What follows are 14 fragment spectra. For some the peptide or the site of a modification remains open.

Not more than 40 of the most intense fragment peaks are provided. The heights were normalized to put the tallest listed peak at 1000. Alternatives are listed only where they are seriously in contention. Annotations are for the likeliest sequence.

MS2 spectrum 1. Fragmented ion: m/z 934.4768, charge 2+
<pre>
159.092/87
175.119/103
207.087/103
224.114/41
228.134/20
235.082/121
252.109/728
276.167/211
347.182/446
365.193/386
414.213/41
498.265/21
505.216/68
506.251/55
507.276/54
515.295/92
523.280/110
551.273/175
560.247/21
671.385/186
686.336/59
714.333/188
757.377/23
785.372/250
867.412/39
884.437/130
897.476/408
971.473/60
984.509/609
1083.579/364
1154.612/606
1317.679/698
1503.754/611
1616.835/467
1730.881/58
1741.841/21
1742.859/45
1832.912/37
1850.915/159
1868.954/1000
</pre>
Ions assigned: y1 175.119; y5 515.295; y7 671.385; y9 897.476; y10 984.509; y11 1083.579; y12 1154.612; y13 1317.679; y14 1503.754; y15 1616.835; y16 1730.881; b2 252.109; b3 365.193; b4 551.273; b5 714.333; b6 785.372; b7 884.437; b8 971.473; y5-NH3 498.265; b2-NH3 235.082; b3-H2O 347.182; b7-NH3 867.412; a2 224.114; a4 523.280; a5 686.336; a6 757.377; internal-NL 228.134; internal-NLW 414.213; Imm-W 159.092
First choice: HNLWYAVSPEGVGPSVR (prob. 0.99)
Precursor mass error: +0.7 ppm
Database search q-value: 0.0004
Species: Nematostella vectensis

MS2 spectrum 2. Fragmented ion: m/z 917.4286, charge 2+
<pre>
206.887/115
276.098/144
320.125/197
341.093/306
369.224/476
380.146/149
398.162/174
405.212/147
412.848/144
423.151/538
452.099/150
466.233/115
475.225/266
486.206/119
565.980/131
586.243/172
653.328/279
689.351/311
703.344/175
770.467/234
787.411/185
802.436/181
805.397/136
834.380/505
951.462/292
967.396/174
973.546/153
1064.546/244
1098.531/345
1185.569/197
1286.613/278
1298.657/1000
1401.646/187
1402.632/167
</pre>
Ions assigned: y3 369.224; y6 703.344; y8 951.462; y9 1098.531; y10 1185.569; y11 1286.613; y12 1401.646; b3 320.125
First choice: GFDIDTSFFTGNYPPR (prob. 0.99)
Precursor mass error: +3.1 ppm
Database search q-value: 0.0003
Species: Nematostella vectensis

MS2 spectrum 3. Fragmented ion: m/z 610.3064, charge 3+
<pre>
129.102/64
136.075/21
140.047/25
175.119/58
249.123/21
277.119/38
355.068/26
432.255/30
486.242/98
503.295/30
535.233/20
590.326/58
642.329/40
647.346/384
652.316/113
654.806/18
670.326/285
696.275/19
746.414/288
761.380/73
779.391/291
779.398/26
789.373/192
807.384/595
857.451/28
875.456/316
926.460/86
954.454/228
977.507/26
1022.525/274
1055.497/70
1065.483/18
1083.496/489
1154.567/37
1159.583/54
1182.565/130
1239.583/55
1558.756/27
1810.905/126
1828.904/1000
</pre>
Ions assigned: y1 175.119; y4 432.255; y5 503.295; y6 590.326; y7 647.346; y8 746.414; y9 875.456; y10 1022.525; y11 1159.583; y16 1558.756; b5 486.242; b7 670.326; b8 807.384; b9 954.454; b10 1083.496; b11 1182.565; b12 1239.583; y9-H2O 857.451; b7-H2O 652.316; b8-H2O 789.373; b10-H2O 1065.483; b13-H2O^2 654.806; a7 642.329; a8 779.391; a9 926.460; a10 1055.497; a11 1154.567; parent 1828.904; internal-FE-CO 249.123; internal-FE 277.119
First choice: NRGSAPSHFEVGSASVAR (prob. 0.98)
Precursor mass error: -0.1 ppm
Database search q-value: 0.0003
Species: Nematostella vectensis

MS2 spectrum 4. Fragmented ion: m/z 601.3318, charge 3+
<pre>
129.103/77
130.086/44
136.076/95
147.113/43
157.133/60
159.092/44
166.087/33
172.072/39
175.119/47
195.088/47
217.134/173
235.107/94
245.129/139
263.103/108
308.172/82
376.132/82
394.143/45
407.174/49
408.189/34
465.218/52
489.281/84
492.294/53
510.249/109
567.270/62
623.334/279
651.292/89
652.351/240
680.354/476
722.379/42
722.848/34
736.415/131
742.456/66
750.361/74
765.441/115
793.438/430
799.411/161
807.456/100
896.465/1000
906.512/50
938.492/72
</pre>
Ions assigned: y1 147.113; y4 489.281; y5 652.351; y6 799.411; y7 896.465; b2 195.088; b3 308.172; b5 510.249; b6 623.334; b7 680.354; b8 793.438; y1-H2O 129.103; y1-NH3 130.086; a8 765.441; internal-PF-CO 217.134; internal-PF 245.129; internal-YGW 407.174; internal-PFY 408.189; internal-PFYGW 651.292; internal-PFYGWV 750.361; Imm-Y 136.076; Imm-W 159.092
First choice: GHIMAIGLIPFYGWVK (prob. 0.99)
Precursor mass error: -0.7 ppm
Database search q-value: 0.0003
Species: Nematostella vectensis

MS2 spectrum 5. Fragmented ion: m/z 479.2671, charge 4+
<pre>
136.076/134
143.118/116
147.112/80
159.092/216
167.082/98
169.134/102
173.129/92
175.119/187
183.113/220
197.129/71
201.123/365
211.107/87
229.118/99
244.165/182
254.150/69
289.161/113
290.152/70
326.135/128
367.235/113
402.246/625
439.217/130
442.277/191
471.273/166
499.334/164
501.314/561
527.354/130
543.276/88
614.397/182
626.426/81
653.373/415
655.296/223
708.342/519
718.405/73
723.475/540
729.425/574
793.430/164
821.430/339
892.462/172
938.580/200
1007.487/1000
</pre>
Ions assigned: y1 147.112; y2 244.165; y5 527.354; y6 626.426; y7 723.475; b5^2 290.152; b6 708.342; b7 821.430; b8 892.462; b9 1007.487; a7 793.430; internal-PVG 254.150; internal-PVGL 367.235
First choice: RVHGEEIADPSPVGLLPK (prob. 0.99)
Precursor mass error: +1.2 ppm
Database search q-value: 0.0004
Species: Nematostella vectensis

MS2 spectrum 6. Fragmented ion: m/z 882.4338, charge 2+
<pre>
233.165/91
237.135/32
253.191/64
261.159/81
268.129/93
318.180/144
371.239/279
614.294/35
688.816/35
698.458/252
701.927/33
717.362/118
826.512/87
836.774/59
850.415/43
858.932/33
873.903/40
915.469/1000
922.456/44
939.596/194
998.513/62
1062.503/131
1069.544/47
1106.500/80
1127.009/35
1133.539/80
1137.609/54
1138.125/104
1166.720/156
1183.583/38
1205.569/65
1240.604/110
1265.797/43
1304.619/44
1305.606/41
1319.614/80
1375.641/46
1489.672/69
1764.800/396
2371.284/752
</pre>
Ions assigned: y3 371.239; y6 717.362; y8 915.469; y9 1062.503; y10 1133.539; y13 1375.641; b2 261.159; b3 318.180; y10-CH4SO 1069.544; y11-CH4SO 1183.583; y12-CH4SO 1240.604; b7-NH3 614.294; a2 233.165
First choice: FLGAAGNAM(ox)PTSC(cam)VPVR (prob. 0.99)
Precursor mass error: +2.0 ppm
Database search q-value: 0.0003

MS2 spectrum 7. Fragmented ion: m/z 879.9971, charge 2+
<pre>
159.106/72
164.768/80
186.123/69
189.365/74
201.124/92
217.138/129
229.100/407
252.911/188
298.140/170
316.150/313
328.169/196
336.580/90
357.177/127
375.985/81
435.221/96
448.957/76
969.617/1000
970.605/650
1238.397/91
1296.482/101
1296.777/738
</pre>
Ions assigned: y9 969.617; y12 1296.777; b2 201.124; b3 316.150; b3-H2O 298.140; internal-PM 229.100; internal-PMV 328.169
First choice: VTDFPMVPPLALFLAK (prob. 0.90)
Precursor mass error: +0.4 ppm
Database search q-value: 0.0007
Species: Nematostella vectensis

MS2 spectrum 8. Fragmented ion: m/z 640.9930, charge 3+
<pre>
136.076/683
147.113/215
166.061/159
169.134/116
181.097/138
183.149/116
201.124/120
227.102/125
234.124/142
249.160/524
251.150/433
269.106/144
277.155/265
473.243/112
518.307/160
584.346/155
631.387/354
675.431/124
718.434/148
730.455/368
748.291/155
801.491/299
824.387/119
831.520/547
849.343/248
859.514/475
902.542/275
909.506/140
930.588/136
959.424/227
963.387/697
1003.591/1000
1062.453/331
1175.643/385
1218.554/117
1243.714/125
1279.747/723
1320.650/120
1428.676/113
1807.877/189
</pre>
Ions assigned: y1 147.113; y3 473.243; y5 748.291; y6 849.343; y7 963.387; y8 1062.453; y10 1218.554; y12 1428.676; y15 1807.877; b2 251.150; b8 859.514; a8 831.520; Imm-Y 136.076
First choice: LHNKPIGVVNTC(cam)DYYK (prob. 0.99)
Precursor mass error: +0.4 ppm
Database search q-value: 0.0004

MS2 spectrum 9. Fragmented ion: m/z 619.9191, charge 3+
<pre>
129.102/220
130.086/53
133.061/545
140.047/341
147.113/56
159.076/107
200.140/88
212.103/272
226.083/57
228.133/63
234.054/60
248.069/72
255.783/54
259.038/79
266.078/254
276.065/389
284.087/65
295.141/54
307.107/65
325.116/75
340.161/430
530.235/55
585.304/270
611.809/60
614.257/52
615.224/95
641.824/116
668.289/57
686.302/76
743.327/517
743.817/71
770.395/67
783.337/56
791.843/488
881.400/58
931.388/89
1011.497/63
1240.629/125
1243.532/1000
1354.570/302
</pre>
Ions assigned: y1 147.113; y7 686.302; y8 743.327; y10 931.388; y13 1243.532; y16^2 791.843; b2 276.065; b5 615.224; y1-H2O 129.102; y1-NH3 130.086; y14-NH3 1354.570; y16-NH3^2 783.337; a2 248.069; internal-PN 212.103; internal-PNQ 340.161
First choice: DC(cam)PNQPSQGMGGGGAC(cam)HK (prob. 0.90)
Precursor mass error: +0.1 ppm
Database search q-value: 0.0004
Species: Nematostella vectensis

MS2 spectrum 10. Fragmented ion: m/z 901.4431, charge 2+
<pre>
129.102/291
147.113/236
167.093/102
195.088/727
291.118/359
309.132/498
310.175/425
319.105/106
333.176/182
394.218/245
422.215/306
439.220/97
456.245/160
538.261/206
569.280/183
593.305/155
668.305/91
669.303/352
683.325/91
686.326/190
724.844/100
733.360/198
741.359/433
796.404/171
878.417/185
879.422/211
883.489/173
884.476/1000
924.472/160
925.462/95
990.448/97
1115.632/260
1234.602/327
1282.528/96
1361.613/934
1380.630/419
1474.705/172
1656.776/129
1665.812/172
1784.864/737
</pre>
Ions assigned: y1 147.113; y2 310.175; y6 741.359; y7 878.417; b2 195.088; b3 309.132; b4 422.215; b5 569.280; b6 683.325; b7 796.404; b8 924.472; y1-H2O 129.102; b3-H2O 291.118; b12-H2O 1361.613; b13-H2O 1474.705; a2 167.093; a4 394.218; internal-C(cam)GT 319.105
First choice: HGNLFNIQHC(cam)GTIYK (prob. 0.99)
Precursor mass error: -0.7 ppm
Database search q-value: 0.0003
Species: Nematostella vectensis

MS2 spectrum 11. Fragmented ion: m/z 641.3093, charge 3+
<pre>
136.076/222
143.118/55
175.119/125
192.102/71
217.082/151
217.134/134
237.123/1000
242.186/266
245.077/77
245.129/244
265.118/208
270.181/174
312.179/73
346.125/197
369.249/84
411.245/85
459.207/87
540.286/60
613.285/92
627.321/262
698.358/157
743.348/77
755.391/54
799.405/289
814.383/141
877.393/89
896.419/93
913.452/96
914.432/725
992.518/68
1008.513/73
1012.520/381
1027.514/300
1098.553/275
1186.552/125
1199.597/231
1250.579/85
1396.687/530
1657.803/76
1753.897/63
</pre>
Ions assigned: y1 175.119; y2 312.179; y3 411.245; y4 540.286; y5 627.321; y6 698.358; y7 799.405; y8 914.432; y9 1027.514; y10 1098.553; y11 1199.597; y15 1657.803; b2 265.118; y8-H2O 896.419; b8-H2O 877.393; a2 237.123; internal-TD 217.082; internal-DE 245.077; internal-TDE 346.125; internal-TDEL 459.207; Imm-Y 136.076
First choice: TYTDELTAIDTASEVHR (prob. 0.99)
Precursor mass error: -0.2 ppm
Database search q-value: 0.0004
Species: Nematostella vectensis

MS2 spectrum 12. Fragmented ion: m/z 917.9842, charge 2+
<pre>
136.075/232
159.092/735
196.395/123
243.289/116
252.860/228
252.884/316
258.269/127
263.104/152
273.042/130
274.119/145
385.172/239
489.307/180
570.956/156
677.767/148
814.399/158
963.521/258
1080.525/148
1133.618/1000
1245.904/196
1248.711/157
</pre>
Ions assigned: y5 489.307; y9 963.521; y11 1133.618; internal-WS 274.119; Imm-W 159.092
First choice: SDIWSLGITMIELATGK (prob. 0.60)

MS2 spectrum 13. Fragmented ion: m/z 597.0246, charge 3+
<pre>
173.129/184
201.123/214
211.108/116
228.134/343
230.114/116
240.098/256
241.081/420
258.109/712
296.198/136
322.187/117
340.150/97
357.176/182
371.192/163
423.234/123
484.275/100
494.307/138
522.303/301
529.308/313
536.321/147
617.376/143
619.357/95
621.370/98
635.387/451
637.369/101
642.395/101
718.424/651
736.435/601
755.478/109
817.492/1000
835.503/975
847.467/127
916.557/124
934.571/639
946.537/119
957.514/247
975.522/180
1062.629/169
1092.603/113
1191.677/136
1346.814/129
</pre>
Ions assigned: y5 529.308; y6 642.395; y7 755.478; y13 1346.814; b6-H2O 619.357; b8-NH3 847.467
First choice: ELVTPPLNGLILPGVTR (prob. 0.90)
Precursor mass error: +0.6 ppm
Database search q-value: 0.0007
Species: Nematostella vectensis

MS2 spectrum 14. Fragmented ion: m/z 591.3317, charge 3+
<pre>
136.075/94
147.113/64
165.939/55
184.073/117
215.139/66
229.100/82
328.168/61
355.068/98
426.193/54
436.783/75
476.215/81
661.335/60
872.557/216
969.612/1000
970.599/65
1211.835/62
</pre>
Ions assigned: y1 147.113; y8 872.557; y8^2 436.783; y9 969.612; b4 476.215; internal-PM 229.100; internal-PMV 328.168
First choice: VNDFPMVPPLALFLAK (prob. 0.90)
Precursor mass error: -0.6 ppm
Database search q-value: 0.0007

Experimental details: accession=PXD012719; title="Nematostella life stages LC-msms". Origin (species): Nematostella vectensis. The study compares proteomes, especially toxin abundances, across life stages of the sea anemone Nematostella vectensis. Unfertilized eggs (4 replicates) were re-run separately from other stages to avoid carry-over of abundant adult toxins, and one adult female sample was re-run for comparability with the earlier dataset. Proteins were digested with trypsin. Acquisition instrument: Q Exactive. These are deconvoluted peaks, so an ion of higher charge, the precursor included, can appear at its 1+ m/z.